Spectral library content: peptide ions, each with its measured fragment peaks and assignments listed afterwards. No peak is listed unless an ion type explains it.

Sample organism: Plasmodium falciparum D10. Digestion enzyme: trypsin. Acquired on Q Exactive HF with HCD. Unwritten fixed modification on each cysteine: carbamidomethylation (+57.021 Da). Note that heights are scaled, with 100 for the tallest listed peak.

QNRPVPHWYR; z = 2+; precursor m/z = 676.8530
```text
101.071 [17] [a1]
110.072 [23] [imm H]
112.087 [21] [imm R-NH3]
136.076 [24] [imm Y]
158.093 [10] [y1-NH3]
159.092 [31] [imm W]
175.119 [86] [y1]
226.082 [11] [b2-NH3]
235.119 [16] [PH internal]
321.154 [11] [y2-NH3]
338.182 [73] [y2]
381.199 [9] [b3-H2O]
382.182 [14] [b3-NH3]
399.209 [29] [b3]
415.225 [25] [b7++]
507.235 [11] [y3-NH3]
508.264 [15] [b8++]
524.265 [12] [y3]
567.339 [14] [a5]
595.331 [21] [b5]
617.319 [10] [PVPHW internal]
667.849 [78] [prec-H2O++]
668.344 [100] [prec-NH3++]
741.350 [14] [y5-NH3]
758.374 [64] [y5]
801.453 [11] [a7]
829.442 [33] [b7]
954.495 [86] [y7]
1015.514 [8] [b8]
1150.591 [23] [a9]
1178.589 [17] [b9]
```
Match confidence: 0.99

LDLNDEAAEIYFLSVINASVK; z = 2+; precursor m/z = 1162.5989
```text
201.123 [30] [a2]
229.118 [31] [b2]
333.212 [27] [y3]
343.159 [34] [DLN internal]
430.155 [25] [NDEA internal]
458.188 [18] [DLND internal]
518.292 [59] [y5]
631.376 [55] [y6]
817.471 [80] [y8]
930.565 [51] [y9]
1077.623 [70] [y10]
1240.689 [100] [y11]
1353.772 [34] [y12]
1482.824 [31] [y13]
1553.861 [25] [y14]
```
Match confidence: 0.99

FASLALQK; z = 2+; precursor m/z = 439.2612
```text
84.045 [5] [imm Q-NH3]
84.081 [10] [imm K-NH3]
86.097 [35] [imm L/I]
101.071 [5] [imm Q]
120.081 [100] [imm F]
129.102 [12] [y1-H2O]
130.086 [3] [y1-NH3]
147.113 [6] [y1]
157.133 [3] [LA-CO internal]
173.128 [4] [SL-CO internal]
185.129 [4] [LA internal]
191.118 [25] [a2]
201.123 [6] [SL internal]
219.113 [9] [b2]
242.150 [4] [LQ internal]
254.149 [3] [ASL-H2O internal]
257.161 [6] [y2-H2O]
258.145 [9] [y2-NH3]
272.160 [11] [ASL internal]
275.170 [7] [y2]
288.133 [2] [b3-H2O]
306.144 [1] [b3]
313.187 [2] [ALQ internal]
385.245 [2] [SLAL internal]
388.255 [5] [y3]
459.292 [5] [y4]
659.409 [7] [y6]
730.442 [3] [y7]
```
Match confidence: 0.99

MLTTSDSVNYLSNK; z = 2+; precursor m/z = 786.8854
```text
129.102 [35] [y1-H2O]
130.086 [14] [y1-NH3]
136.076 [21] [imm Y]
147.113 [16] [y1]
217.137 [100] [a2]
244.130 [13] [y2-NH3]
245.133 [32] [b2]
261.156 [13] [y2]
346.179 [14] [b3]
348.188 [28] [y3]
461.270 [19] [y4]
624.340 [12] [y5]
738.382 [21] [y6]
837.441 [8] [y7]
924.477 [14] [y8]
1039.509 [17] [y9]
1126.546 [22] [y10]
1227.587 [14] [y11]
1328.639 [16] [y12]
```
Match confidence: 0.99

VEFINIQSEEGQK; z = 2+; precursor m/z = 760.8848
```text
120.081 [100] [imm F]
129.102 [64] [y1-H2O]
130.086 [20] [y1-NH3]
147.113 [24] [y1]
201.123 [56] [a2]
229.117 [96] [b2]
376.185 [30] [b3]
461.228 [11] [y4]
488.281 [13] [FINI internal]
677.308 [21] [y6]
805.364 [23] [y7]
918.454 [15] [y8]
1032.484 [27] [y9]
1189.571 [14] [b10]
```
Match confidence: 0.99

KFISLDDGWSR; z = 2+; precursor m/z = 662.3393
```text
101.107 [21] [a1]
112.087 [13] [imm R-NH3]
120.081 [76] [imm F]
129.113 [12] [imm R]
158.093 [14] [y1-NH3]
159.091 [18] [imm W]
175.119 [59] [y1]
259.143 [11] [b2-NH3]
276.169 [17] [b2]
371.242 [14] [b3-H2O]
505.251 [80] [y4]
620.276 [43] [y5]
653.330 [11] [prec-H2O++]
735.299 [26] [y6]
848.390 [10] [y7]
935.422 [100] [y8]
1048.506 [70] [y9]
1195.584 [40] [y10]
```
Match confidence: 0.99